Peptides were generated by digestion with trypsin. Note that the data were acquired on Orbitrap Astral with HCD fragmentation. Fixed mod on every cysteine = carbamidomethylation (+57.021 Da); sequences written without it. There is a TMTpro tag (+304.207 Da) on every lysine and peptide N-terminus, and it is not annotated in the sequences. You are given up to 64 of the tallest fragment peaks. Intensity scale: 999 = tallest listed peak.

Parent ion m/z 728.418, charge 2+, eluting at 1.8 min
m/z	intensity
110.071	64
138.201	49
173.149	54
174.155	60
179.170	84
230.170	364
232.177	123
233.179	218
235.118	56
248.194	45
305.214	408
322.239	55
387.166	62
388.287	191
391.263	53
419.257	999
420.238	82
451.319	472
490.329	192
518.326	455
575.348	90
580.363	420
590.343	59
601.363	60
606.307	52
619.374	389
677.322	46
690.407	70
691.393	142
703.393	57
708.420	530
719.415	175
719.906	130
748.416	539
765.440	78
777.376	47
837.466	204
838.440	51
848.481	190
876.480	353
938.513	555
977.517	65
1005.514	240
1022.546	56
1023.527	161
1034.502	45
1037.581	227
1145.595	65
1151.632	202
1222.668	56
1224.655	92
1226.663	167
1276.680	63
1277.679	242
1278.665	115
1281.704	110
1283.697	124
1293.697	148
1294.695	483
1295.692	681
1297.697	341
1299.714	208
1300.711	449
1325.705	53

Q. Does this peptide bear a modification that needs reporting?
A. No, nothing to report.

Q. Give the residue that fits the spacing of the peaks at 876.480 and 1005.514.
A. The step is 129.034; glutamate (E) has residue mass 129.043 and matches it.

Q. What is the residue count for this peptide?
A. The peptide is 7 residues long.

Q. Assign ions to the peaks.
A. intact tag at 305.214; a1 at 391.263; b1 at 419.257; y1 at 451.319; a2 at 490.329; b2 at 518.326; y2 at 580.363; b3-18 at 601.363; b3 at 619.374; y3-18 at 690.407; y3-17 at 691.393; y3 at 708.420; prec-18^2 at 719.415; prec-17^2 at 719.906; b4 at 748.416; y4 at 837.466; a5 at 848.481; b5 at 876.480; y5 at 938.513; a6 at 977.517; b6 at 1005.514; y6 at 1037.581

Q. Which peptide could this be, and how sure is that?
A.
  NVTEQEK [0.99]

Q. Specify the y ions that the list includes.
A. y1, y2, y3, y4, y5 and y6.

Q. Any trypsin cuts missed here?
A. Missed cleavages: none.